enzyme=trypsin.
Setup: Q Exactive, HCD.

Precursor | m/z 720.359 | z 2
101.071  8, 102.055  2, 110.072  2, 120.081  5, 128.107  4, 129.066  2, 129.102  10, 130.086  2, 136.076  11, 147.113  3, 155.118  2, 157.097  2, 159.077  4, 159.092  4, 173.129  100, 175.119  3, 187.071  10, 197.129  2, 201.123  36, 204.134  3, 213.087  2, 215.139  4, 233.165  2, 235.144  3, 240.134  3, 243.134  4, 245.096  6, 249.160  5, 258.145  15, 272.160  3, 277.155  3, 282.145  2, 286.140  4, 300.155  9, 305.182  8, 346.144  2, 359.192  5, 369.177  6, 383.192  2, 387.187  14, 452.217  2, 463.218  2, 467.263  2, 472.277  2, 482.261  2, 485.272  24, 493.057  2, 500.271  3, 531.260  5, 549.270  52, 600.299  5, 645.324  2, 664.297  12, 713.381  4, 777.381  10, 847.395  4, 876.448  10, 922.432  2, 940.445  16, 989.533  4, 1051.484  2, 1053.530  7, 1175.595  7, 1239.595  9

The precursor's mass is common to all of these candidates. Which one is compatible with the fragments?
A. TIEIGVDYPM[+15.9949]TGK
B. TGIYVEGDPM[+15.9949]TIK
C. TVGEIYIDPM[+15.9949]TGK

Which one? C, TVGEIYIDPM[+15.9949]TGK. Count the b and y ions that match: 6 for A, 4 for B and 14 for C.

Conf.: near certain
Fragment ions: {"173.129": "a2", "549.270": "y5", "201.123": "b2", "485.272": "y5-CH4SO", "940.445": "y8", "258.145": "b3", "387.187": "b4", "664.297": "y6", "136.076": "Imm-Y", "876.448": "y8-CH4SO", "187.071": "int(GE)", "129.102": "y1-H2O", "777.381": "y7", "300.155": "int(GEI)", "1239.595": "y11", "305.182": "y3", "1175.595": "y11-CH4SO", "1053.530": "y9", "245.096": "int(PM[+15.9949])", "369.177": "b4-H2O", "359.192": "a4", "600.299": "y6-CH4SO", "531.260": "y5-H2O", "249.160": "int(IY-CO)", "286.140": "int(VGE)", "243.134": "int(EI)", "159.077": "int(TG)", "989.533": "y9-CH4SO", "713.381": "y7-CH4SO", "215.139": "int(EI-CO)", "240.134": "b3-H2O", "277.155": "int(IY)", "147.113": "y1", "204.134": "y2", "500.271": "b5", "472.277": "a5", "102.055": "Imm-E", "346.144": "int(PM[+15.9949]T)", "482.261": "b5-H2O", "463.218": "int(GEIY)", "130.086": "y1-NH3", "282.145": "int(GEI-H2O)", "452.217": "y4", "922.432": "y8-H2O", "157.097": "int(VG)", "213.087": "int(DP)", "645.324": "b6-H2O"}